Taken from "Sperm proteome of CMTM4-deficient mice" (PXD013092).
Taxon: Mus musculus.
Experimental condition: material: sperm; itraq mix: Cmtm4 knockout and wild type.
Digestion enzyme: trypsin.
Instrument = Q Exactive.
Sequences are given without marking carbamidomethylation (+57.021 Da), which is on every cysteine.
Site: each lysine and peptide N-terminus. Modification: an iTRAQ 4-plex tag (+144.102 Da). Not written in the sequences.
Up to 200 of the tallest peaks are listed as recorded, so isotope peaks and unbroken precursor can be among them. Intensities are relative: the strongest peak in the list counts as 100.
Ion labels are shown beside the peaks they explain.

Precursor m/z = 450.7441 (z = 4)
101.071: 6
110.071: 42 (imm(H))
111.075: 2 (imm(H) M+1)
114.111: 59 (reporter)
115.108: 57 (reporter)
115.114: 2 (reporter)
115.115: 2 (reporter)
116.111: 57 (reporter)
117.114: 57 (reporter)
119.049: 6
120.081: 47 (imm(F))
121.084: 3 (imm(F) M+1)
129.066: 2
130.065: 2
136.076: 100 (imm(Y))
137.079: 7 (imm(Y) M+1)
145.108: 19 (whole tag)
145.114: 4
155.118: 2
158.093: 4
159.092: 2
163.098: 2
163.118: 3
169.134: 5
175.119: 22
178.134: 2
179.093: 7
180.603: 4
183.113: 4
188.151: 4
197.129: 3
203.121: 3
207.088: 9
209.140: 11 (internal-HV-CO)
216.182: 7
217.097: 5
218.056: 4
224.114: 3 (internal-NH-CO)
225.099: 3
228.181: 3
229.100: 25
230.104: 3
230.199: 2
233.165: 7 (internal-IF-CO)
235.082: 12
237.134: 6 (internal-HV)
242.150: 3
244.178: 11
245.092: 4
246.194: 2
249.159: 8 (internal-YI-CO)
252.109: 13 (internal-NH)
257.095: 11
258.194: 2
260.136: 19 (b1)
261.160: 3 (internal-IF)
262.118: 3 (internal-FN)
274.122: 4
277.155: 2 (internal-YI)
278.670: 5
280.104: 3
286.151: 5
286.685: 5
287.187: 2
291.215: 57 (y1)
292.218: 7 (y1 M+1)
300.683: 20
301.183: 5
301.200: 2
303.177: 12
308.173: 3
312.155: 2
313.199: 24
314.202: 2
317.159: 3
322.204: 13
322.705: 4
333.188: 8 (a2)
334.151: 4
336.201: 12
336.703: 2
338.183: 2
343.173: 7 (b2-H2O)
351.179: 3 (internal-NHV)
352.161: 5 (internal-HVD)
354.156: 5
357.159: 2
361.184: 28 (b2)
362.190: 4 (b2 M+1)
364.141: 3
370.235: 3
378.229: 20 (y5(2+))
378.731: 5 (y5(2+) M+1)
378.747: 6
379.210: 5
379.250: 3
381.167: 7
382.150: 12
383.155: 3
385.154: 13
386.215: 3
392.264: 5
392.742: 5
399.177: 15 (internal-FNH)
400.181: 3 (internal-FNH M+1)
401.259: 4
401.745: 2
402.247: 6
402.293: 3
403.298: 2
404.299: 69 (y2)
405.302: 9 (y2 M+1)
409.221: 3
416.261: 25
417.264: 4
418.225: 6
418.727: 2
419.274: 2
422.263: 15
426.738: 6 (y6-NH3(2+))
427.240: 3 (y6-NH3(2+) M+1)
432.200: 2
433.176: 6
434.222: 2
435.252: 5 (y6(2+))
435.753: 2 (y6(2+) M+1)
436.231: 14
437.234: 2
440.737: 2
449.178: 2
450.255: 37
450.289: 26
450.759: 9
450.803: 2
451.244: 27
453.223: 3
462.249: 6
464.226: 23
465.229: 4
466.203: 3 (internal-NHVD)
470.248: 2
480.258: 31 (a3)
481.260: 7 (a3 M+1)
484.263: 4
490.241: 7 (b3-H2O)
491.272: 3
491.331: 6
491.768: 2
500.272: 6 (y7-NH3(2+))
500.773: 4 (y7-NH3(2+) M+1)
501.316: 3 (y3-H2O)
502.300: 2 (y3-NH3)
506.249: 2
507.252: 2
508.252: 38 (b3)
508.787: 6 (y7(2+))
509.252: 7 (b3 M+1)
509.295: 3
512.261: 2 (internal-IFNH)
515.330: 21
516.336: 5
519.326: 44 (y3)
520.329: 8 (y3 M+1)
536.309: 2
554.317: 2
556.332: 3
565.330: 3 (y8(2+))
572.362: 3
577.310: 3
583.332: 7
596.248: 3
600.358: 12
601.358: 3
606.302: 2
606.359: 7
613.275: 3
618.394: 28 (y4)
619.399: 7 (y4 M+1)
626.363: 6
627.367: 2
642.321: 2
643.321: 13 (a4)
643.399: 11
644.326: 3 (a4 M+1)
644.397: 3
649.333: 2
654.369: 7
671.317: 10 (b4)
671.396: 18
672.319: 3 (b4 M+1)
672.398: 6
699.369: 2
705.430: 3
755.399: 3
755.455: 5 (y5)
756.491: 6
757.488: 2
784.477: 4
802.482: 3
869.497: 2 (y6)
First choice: DTFYIFNHVDIK, 99%
Calculated mass: 1798.9498 Da
Precursor mass error: -1.4 ppm
Intensity explained: 56%
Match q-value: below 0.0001
Neutral mass: 1798.947 Da